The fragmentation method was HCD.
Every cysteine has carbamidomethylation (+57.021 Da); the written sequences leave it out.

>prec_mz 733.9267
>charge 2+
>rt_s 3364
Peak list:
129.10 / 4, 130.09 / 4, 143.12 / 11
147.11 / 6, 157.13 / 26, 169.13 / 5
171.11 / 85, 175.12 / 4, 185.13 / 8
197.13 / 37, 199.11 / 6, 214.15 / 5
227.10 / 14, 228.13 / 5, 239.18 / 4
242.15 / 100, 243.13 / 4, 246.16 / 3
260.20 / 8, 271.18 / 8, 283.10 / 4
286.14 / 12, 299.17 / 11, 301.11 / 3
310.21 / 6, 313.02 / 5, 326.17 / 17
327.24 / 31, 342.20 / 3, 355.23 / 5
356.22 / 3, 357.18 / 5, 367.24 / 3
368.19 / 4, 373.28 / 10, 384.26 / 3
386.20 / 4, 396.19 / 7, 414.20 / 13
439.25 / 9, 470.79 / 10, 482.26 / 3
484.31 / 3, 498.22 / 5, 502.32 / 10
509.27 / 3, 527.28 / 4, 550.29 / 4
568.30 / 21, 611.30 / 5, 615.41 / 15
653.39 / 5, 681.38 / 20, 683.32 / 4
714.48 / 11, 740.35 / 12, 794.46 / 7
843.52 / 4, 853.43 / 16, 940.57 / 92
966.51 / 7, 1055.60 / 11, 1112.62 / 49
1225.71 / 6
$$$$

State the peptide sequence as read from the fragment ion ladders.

With a charge of 2+, the precursor at m/z 733.9267 amounts to 1465.839 Da as a neutral molecule.

Reading the y ions from the C-terminus, with water plus a proton (19.018) as the start:
y1 147.11: +128.09 = K
y2 260.20: +113.09 = L/I
y3 373.28: +113.08 = L/I
y4 502.32: +129.04 = E
y5 615.41: +113.09 = L/I
y6 714.48: +99.07 = V
y7 843.52: +129.04 = E
y8 940.57: +97.05 = P
y9 1055.60: +115.03 = D
y10 1112.62: +57.02 = G
y11 1225.71: +113.09 = L/I
Gap between the last y ion and the whole peptide (MH+): 241.14 = a mass that would fit L/I + Q

b ions in order from the N-terminus, measured from a proton (1.007):
b2 171.11: +170.10 = a mass that would fit A + V, or G + L/I
b3 242.15: +71.04 = A
b4 355.23: +113.08 = L/I
b6 527.28: +172.05 = a mass that would fit D + G

What the steps support is <gap 170.10>ALGDPEVLELLK; they leave the rest open. I and L are not distinguished.

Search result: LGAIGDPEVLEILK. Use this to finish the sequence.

- LG: calculated 170.106, observed 170.10
The peptide's calculated mass is 1465.839 Da.

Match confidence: 0.99
Fragment ions:
129.10,y1-18
130.09,y1-17
143.12,a2
147.11,y1
157.13,int. AI-28
171.11,b2
185.13,int. AI
199.11,int. PE-28
214.15,a3
227.10,int. PE
242.15,b3
260.20,y2
286.14,int. IGD
299.17,int. GAIG
326.17,int. PEV
327.24,a4
342.20,int. EVL
355.23,b4
356.22,int. LEI
357.18,int. AIGD
373.28,y3
439.25,int. PEVL
470.79,y8(2+)
484.31,y4-18
502.32,y4
527.28,b6
568.30,int. PEVLE
615.41,y5
681.38,int. PEVLEI
714.48,y6
843.52,y7
940.57,y8
1055.60,y9
1112.62,y10
1225.71,y11